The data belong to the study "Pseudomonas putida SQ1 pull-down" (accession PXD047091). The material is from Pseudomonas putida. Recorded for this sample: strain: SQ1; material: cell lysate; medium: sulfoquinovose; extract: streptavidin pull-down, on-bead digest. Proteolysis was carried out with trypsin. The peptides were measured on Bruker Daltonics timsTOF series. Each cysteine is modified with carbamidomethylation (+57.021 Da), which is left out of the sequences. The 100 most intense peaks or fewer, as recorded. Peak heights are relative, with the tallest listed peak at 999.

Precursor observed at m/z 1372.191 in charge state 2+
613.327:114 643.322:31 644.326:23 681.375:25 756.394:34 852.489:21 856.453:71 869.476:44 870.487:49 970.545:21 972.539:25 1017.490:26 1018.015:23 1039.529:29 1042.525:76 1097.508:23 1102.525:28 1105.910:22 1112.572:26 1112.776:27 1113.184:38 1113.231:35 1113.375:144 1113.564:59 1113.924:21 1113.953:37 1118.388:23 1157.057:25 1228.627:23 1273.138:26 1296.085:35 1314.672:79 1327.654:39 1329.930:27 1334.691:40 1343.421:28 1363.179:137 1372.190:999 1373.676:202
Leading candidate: INTQWLLTSGTTEANAWKSTLVGHD
Conf.: very likely
PTMs: none | Molecular formula: C121H187N33O40 | Calculated mass: 2742.3613 Da | Matched intensity: 55% | Cleavages seen: 7 of 24 | Organism: Streptomyces avidinii | Neutral mass: 2742.367 Da | Order taken from the database: I1-W5, S9-N15, K18-D25
Assignments:
856.45,y8
1042.53,y9
1113.56,y10
643.32,b5
756.39,b6
869.48,b7
970.55,b8
1228.63,b23-NH3 2+
1363.18,precursor-H2O 2+
1372.19,precursor 2+
644.33,b5 isotope